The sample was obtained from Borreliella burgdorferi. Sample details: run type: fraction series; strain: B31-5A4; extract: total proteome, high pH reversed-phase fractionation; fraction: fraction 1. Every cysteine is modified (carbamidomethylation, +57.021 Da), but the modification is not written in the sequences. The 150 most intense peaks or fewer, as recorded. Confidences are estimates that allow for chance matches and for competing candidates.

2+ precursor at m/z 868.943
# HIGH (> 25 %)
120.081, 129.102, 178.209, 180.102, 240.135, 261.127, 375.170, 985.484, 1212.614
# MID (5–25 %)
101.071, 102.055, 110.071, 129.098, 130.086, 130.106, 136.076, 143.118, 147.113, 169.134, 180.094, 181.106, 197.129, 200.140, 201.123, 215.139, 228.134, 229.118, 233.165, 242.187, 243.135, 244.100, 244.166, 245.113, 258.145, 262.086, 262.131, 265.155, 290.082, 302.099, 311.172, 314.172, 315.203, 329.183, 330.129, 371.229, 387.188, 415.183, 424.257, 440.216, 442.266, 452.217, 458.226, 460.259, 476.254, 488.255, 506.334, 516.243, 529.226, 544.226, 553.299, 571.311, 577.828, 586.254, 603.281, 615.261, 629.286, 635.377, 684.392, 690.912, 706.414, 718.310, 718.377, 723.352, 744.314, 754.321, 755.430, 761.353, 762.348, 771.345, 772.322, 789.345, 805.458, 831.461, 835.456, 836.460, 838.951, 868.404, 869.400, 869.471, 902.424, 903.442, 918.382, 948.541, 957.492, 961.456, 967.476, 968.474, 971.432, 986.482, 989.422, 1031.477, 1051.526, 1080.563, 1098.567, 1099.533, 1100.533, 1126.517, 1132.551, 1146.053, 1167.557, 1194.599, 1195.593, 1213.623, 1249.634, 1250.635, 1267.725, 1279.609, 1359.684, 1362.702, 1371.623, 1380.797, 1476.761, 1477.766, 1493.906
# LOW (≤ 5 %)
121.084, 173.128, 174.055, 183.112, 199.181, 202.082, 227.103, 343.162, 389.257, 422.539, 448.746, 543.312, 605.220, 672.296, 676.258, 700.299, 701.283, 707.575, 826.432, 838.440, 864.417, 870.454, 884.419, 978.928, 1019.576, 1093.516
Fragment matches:
- 265.155: y2 +FV
- 506.334: y4 +KI
- 635.377: y5 +E
- 706.414: y6 +A
- 835.456: y7 +E
- 948.541: y8 +I
- 1019.576: y9 +A
- 1249.634: y11 +DD
- 1476.761: y13 +NI
- 261.127: b2 +LM(+15.99)
- 375.170: b3 +N
- 488.255: b4 +I
- 603.281: b5 +D
- 718.310: b6 +D
- 789.345: b7 +A
- 902.424: b8 +I
- 1031.477: b9 +E
- 197.129: b2-CH4SO
- 311.172: b3-CH4SO
- 424.257: b4-CH4SO
- 586.254: b5-NH3
- 700.299: b6-H2O
- 701.283: b6-NH3
- 772.322: b7-NH3
- 838.440: b8-CH4SO
- 884.419: b8-H2O
- 967.476: b9-CH4SO
- 1167.557: b11-CH4SO
- 460.259: a4
- 761.353: a7
- 302.099: int(DDA)
- 314.172: int(AIE)
- 329.183: int(AEK)
- 330.129: int(EAE)
- 343.162: int(NID)
- 371.229: int(EKI)
- 389.257: int(KIF)
- 415.183: int(IDDA)
- 442.266: int(AEKI)
- 458.226: int(EAEK)
- 102.055: E immonium
- 120.081: F immonium
- 121.084: F immonium 13C
- 262.131: b2 13C
- 762.348: a7 13C
- 836.460: y7 13C
- 968.474: b9-CH4SO 13C
- 1250.635: y11 13C
- 1477.766: y13 13C
Plausible peptides:
* LM(+15.99)NIDDAIEAEKIFV	0.99
Matched intensity: 36%; Cleavages seen: 11 of 14; Order not shown by the fragments: L1-M2, K12-I13, F14-V15